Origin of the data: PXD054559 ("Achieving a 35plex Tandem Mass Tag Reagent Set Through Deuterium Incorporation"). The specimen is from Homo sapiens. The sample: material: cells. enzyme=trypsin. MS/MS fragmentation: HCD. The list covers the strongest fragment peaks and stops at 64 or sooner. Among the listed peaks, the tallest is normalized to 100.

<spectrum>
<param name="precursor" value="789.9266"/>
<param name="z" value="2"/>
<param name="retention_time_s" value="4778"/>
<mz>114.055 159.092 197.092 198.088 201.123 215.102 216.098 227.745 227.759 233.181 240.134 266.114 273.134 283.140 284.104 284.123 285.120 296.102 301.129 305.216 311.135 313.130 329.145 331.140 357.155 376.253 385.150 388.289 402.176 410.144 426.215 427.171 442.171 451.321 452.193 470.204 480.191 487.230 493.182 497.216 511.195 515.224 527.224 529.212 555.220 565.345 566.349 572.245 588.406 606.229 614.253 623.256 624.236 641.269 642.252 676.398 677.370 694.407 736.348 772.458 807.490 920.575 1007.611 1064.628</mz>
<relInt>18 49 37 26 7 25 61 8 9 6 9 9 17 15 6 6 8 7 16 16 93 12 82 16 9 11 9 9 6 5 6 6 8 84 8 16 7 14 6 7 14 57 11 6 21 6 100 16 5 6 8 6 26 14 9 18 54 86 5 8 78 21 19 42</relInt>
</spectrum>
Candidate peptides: {"(+42.01)-ATNWGSLLQDK(+304.21)": "high"}
Modified residues: acetylation on the N-terminus and a TMTpro tag on K11; Precursor error: +0.8 ppm; Matched intensity: 76%; Bond coverage: 10 of 10; Taxon: Homo sapiens
Fragment assignments: {"451.321": "y1", "566.349": "y2", "694.407": "y3", "807.490": "y4", "920.575": "y5", "1007.611": "y6", "1064.628": "y7", "114.055": "b1", "215.102": "b2", "329.145": "b3", "515.224": "b4", "572.245": "b5", "676.398": "y3-H2O", "197.092": "b2-H2O", "311.135": "b3-H2O", "497.216": "b4-H2O", "555.220": "b5-NH3", "641.269": "b6-H2O", "642.252": "b6-NH3", "487.230": "a4", "198.088": "int TN-H2O", "201.123": "int SL", "216.098": "int TN", "273.134": "int NW-CO", "301.129": "int NW", "313.130": "int WGS-H2O", "331.140": "int WGS", "402.176": "int TNW", "159.092": "imm W", "305.216": "tag ion"}